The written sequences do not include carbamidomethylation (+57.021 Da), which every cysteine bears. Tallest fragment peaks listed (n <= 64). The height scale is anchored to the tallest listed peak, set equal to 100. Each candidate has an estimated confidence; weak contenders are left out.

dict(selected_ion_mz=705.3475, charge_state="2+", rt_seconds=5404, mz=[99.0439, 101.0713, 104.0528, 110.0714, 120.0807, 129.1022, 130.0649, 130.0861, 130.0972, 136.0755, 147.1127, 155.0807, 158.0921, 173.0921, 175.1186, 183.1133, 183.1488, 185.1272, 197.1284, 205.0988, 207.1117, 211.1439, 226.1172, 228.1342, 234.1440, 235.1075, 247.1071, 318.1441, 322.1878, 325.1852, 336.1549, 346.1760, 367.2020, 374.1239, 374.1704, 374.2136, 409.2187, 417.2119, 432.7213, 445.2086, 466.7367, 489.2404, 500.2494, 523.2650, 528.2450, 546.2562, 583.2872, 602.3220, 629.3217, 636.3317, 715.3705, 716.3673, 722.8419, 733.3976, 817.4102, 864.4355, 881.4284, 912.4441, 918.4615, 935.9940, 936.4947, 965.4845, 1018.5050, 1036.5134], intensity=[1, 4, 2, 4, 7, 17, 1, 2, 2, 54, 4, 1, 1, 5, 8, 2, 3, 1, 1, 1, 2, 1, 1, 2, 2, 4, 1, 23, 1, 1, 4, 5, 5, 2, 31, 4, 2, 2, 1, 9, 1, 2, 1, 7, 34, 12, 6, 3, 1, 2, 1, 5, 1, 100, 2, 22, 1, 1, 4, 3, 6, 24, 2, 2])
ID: [-17.0265]-QVYATMPINSFR 0.99
Molecular formula: C64H96N16O18S; Mass error: -0.3 ppm; Bond coverage: 8 of 11; Protein match: Zinc finger protein 148 (ZNF148, Q9UQR1); Location: 649-660; Protein's organism: Homo sapiens; Order not fixed by the main ion series: Q1-Y3, P7-I8
Peak identities:
y1: 175.1186
y2: 322.1878
y3: 409.2187
y4: 523.2650
y6: 733.3976
y6(2+): 367.2020
y7: 864.4355
y7(2+): 432.7213
y8: 965.4845
y9: 1036.5134
b3: 374.1704
b4: 445.2086
b5: 546.2562
y1-17: 158.0921
y6-17: 716.3673
y9-18: 1018.5050
b5-18: 528.2450
a2: 183.1133
a3: 346.1760
a4: 417.2119
int(AT-18): 155.0807
int(AT): 173.0921
int(PI-28): 183.1488
int(YA-28): 207.1117
int(PI): 211.1439
int(IN): 228.1342
int(YA): 235.1075
int(YAT-18): 318.1441
int(PIN): 325.1852
int(YAT): 336.1549
Q immonium: 101.0713
M immonium: 104.0528
F immonium: 120.0807
Y immonium: 136.0755

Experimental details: Sample species: Homo sapiens. Conditions of this sample: method: label-free. Proteins were cut into peptides with trypsin. MS2 fragmentation method: HCD.